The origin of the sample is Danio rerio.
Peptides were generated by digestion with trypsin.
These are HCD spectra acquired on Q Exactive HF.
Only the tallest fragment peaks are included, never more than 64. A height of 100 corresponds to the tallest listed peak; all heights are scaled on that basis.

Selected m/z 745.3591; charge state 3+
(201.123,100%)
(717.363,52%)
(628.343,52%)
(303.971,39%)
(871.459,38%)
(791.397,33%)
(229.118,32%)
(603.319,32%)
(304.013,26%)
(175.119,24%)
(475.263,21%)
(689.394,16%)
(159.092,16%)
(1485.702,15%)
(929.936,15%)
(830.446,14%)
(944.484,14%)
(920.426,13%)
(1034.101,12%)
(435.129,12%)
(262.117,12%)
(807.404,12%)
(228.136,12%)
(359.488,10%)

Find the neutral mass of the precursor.
Evaluating 3 × (m/z − 1.00728) gives 2233.055 Da.

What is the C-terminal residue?
Arginine, written R.

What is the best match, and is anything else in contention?
DLFNMKPEWENLNQSNVR (prob. 0.99)

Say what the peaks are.
159.092	immonium W
175.119	y1
201.123	a2
228.136	internal NL
229.118	b2
262.117	internal FN
475.263	y4
603.319	y5
717.363	y6
807.404	y13++
830.446	y7
929.936	y15++
944.484	y8
1485.702	y12

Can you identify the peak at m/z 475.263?
Peak at m/z 475.263, assigned y4: the last 4 residues (SNVR), charge 1+.

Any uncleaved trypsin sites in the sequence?
No missed cleavages.

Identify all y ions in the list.
y1, y4, y5, y6, y7, y8, y12, y13 and y15.

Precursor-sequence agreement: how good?
The calculated value is m/z 745.3601, and the resulting error is -1.4 ppm.